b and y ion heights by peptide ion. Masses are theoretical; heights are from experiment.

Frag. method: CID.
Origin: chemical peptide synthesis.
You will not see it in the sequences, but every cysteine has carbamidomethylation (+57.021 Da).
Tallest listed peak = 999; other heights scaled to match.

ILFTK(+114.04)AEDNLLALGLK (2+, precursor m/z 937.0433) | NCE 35
317.218	200 (y3)
374.244	30 (b3)
421.279	10 (y8++)
430.302	170 (y4)
475.292	50 (b4)
478.792	10 (y9++)
501.340	330 (y5)
516.772	10 (b8++)
614.424	220 (y6)
630.335	30 (b10++)
686.877	30 (b11++)
699.901	240 (y12++)
717.429	270 (b5)
722.396	50 (b12++)
727.508	130 (y7)
750.425	390 (y13++)
788.466	210 (b6)
807.448	110 (b14++)
823.959	849 (y14++)
841.551	310 (y8)
863.991	80 (b15++)
880.501	559 (y15++)
917.509	190 (b7)
956.578	240 (y9)
1032.536	150 (b8)
1085.620	579 (y10)
1146.579	70 (b9)
1156.657	999 (y11)
1259.663	70 (b10)
1372.747	160 (b11)
1398.795	180 (y12)
1443.784	140 (b12)
1499.843	90 (y13)
1556.868	190 (b13)
1613.890	20 (b14)
1646.911	40 (y14)
1726.974	40 (b15)

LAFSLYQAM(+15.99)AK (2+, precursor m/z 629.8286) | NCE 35
185.128	30 (b2)
218.150	30 (y2)
282.644	10 (y5++)
332.197	50 (b3)
365.185	110 (y3)
419.229	60 (b4)
420.718	20 (y7++)
436.222	230 (y4)
532.313	260 (b5)
537.768	849 (y9++)
564.281	270 (y5)
573.287	90 (y10++)
695.376	100 (b6)
727.344	999 (y6)
823.435	120 (b7)
840.428	230 (y7)
894.472	80 (b8)
927.460	310 (y8)
1041.507	70 (b9)
1074.529	160 (y9)
1112.544	130 (b10)
1145.566	20 (y10)

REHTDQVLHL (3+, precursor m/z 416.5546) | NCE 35
132.102	200 (y1)
212.109	200 (b3++)
241.160	100 (y4++)
262.632	200 (b4++)
269.161	300 (y2)
286.151	300 (b2)
320.146	999 (b5++)
362.703	400 (y6++)
382.245	400 (y3)
384.175	999 (b6++)
423.210	400 (b3)
433.709	799 (b7++)
481.313	599 (y4)
490.251	799 (b8++)
546.278	200 (y9++)
558.781	899 (b9++)
609.372	400 (y5)
639.284	100 (b5)
724.399	100 (y6)

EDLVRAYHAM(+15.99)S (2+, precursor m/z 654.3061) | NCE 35
245.077	34 (b2)
253.085	57 (y2)
324.122	92 (y3)
358.161	34 (b3)
424.219	23 (b7++)
426.195	23 (y7++)
461.181	184 (y4)
475.729	34 (y8++)
492.749	310 (b8++)
528.267	482 (b9++)
532.271	356 (y9++)
589.785	103 (y10++)
601.785	999 (b10++)
613.330	425 (b5)
624.245	115 (y5)
684.367	57 (b6)
695.282	57 (y6)
847.431	310 (b7)
851.383	103 (y7)
950.451	57 (y8)
984.490	436 (b8)
1055.527	253 (b9)
1063.535	34 (y9)

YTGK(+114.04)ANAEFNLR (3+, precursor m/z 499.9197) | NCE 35
175.119	20 (y1)
201.627	20 (y3++)
265.118	140 (b2)
275.161	40 (y4++)
288.203	20 (y2)
322.140	30 (b3)
339.682	20 (y5++)
375.201	60 (y6++)
402.246	200 (y3)
410.701	70 (b7++)
432.222	30 (y7++)
467.741	60 (y8++)
475.222	190 (b8++)
549.314	410 (y4)
564.278	20 (b4)
588.810	20 (y9++)
617.320	999 (y10++)
635.315	40 (b5)
667.844	100 (y11++)
678.357	130 (y5)
749.394	70 (y6)
820.395	20 (b7)
863.437	10 (y7)
934.474	10 (y8)
949.437	10 (b8)

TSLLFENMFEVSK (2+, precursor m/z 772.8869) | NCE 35
333.213	125 (y3)
415.255	250 (b4)
462.256	250 (y4)
609.324	250 (y5)
678.847	375 (y11++)
691.366	125 (b6)
854.408	375 (y7)
983.450	749 (y8)
1130.519	999 (y9)
1243.603	250 (y10)
1311.629	250 (b11)